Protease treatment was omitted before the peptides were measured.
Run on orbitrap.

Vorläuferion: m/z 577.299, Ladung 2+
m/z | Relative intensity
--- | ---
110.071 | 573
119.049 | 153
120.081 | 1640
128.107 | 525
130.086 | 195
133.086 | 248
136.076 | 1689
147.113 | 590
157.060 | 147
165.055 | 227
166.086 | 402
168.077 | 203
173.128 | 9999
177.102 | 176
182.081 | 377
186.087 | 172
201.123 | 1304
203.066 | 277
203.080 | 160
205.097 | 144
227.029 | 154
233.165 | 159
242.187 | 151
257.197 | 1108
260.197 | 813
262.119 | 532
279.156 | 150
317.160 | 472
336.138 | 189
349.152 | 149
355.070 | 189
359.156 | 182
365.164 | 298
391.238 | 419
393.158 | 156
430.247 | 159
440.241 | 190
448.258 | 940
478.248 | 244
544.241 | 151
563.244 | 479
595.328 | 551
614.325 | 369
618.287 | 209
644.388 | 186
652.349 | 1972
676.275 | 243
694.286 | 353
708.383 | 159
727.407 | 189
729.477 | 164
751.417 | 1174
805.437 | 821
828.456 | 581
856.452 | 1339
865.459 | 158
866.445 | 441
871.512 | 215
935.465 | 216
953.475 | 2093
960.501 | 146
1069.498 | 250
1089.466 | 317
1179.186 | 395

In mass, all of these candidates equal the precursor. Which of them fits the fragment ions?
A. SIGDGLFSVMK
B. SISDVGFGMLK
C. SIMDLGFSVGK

B; SISDVGFGMLK.

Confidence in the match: 99%
Explained peaks: 147.113 -> y1 +K | 260.197 -> y2 +L | 391.238 -> y3 +M | 448.258 -> y4 +G | 595.328 -> y5 +F | 652.349 -> y6 +G | 751.417 -> y7 +V | 866.445 -> y8 +D | 953.475 -> y9 +S | 201.123 -> b2 +SI | 130.086 -> y1-NH3 | 242.187 -> y2-H2O | 430.247 -> y4-H2O | 935.465 -> y9-H2O | 173.128 -> a2 | 177.102 -> internal GF-CO | 203.066 -> internal SD | 205.097 -> internal GF | 262.119 -> internal GFG | 336.138 -> internal FGM | 359.156 -> internal SDVG | 393.158 -> internal GFGM | 120.081 -> imm(F)